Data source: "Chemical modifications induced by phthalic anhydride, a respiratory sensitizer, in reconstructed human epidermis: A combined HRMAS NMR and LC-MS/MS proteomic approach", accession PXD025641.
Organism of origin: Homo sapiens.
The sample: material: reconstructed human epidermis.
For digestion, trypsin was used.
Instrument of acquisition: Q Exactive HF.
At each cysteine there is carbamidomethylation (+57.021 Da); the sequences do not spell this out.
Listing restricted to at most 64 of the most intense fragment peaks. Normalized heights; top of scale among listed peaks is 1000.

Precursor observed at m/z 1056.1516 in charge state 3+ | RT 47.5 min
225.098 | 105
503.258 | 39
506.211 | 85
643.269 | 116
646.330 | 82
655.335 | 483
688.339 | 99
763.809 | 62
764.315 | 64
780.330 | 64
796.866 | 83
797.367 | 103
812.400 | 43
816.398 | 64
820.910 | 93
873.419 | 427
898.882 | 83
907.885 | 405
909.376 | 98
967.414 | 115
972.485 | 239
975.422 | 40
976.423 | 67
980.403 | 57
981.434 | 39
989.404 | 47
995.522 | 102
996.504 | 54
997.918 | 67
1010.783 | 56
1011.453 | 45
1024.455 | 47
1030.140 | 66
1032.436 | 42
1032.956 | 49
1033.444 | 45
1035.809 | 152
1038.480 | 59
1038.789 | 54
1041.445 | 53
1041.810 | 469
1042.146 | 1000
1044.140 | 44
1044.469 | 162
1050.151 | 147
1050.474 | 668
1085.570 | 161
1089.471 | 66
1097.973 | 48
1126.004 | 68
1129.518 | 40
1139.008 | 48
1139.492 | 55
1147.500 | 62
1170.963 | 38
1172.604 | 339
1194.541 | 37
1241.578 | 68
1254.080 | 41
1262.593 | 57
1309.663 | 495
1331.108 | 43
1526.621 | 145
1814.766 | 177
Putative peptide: HSGSHHHEASSWADSSR(+0.98)HSLVGQGQSSGPR, 0.90
PTMs: citrullination on R17; Chemical formula: C129H192N48O47; Backbone bonds with an ion: 15 of 29; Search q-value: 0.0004; Source protein: Filaggrin (FLG, P20930); Location: 2205-2234; Neutral mass: 3165.433 Da; Order not shown by the fragments: H1-S2, G3-H5, S10-D14, S15-R17, G24-Q25, S26-R30
Interpreted peaks: 225.10 = b(2), 503.26 = y(5), 506.21 = b(5), 643.27 = b(6), 646.33 = y(13)-H2O(2+), 655.34 = y(13)(2+), 688.34 = y(7), 763.81 = b(14)(2+), 764.32 = b(14)(2+) isotope, 780.33 = b(7), 812.40 = y(16)-NH3(2+), 816.40 = y(8), 820.91 = y(16)(2+), 873.42 = y(9), 909.38 = b(8), 972.49 = y(10), 980.40 = b(9), 989.40 = b(18)-NH3(2+), 997.92 = b(18)(2+), 1032.44 = b(19)-H2O(2+), 1041.45 = b(19)(2+), 1050.15 = prec-H2O(3+), 1050.47 = prec-NH3(3+), 1085.57 = y(11), 1089.47 = b(20)-NH3(2+), 1097.97 = b(20)(2+), 1139.01 = b(21)-NH3(2+), 1147.50 = b(21)(2+), 1172.60 = y(12), 1254.08 = y(24)-NH3(2+), 1262.59 = y(24)(2+), 1309.66 = y(13), 1331.11 = y(25)(2+), 1526.62 = b(14)